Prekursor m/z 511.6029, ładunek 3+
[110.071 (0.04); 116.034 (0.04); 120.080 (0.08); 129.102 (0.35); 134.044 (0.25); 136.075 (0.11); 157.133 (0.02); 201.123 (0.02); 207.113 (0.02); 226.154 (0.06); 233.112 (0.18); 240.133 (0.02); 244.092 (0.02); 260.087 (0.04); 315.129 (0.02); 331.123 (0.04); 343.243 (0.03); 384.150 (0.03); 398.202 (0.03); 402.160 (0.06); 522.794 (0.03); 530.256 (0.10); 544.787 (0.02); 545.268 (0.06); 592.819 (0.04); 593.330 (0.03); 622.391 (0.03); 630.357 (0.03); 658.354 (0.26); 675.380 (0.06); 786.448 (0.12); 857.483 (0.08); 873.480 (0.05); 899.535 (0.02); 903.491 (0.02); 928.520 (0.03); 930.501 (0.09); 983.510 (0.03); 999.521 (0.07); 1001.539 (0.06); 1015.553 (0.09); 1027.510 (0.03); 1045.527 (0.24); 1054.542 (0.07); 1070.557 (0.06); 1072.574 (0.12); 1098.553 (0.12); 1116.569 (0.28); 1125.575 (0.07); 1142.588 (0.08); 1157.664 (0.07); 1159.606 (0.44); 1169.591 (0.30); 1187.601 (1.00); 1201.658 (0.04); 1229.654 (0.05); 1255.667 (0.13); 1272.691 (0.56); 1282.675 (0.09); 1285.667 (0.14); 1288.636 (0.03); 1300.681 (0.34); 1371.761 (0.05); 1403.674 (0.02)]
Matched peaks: y1 at 134.044, y2 at 233.112, b4 at 398.202, b5 at 545.268, b6 at 658.354, b7 at 786.448, b8 at 873.480, b9 at 930.501, b10 at 1045.527, b11 at 1116.569, b12 at 1187.601, b13 at 1300.681, y1-H2O at 116.034, b10-H2O at 1027.510, b11-H2O at 1098.553, b12-H2O at 1169.591, b13-H2O at 1282.675, a6 at 630.357, a12 at 1159.606, a13 at 1272.691, internal PK at 226.154, internal GDA at 244.092, internal SGD at 260.087, internal GDAA at 315.129, internal SGDA at 331.123, immonium F at 120.080
Proposed peptides:
  DGPKFLKSGDAAIVD: confident, 99%
PTMs: none
Formula: C68H109N17O23
Precursor mass error: -0.9 ppm
Intensity explained: 67%
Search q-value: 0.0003
Neutral mass: 1531.787 Da
Order taken from the database: D1-K4

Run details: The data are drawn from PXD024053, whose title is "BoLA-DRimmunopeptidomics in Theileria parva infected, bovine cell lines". Derived from Bos taurus. Peptides analyzed as is, no protease digest.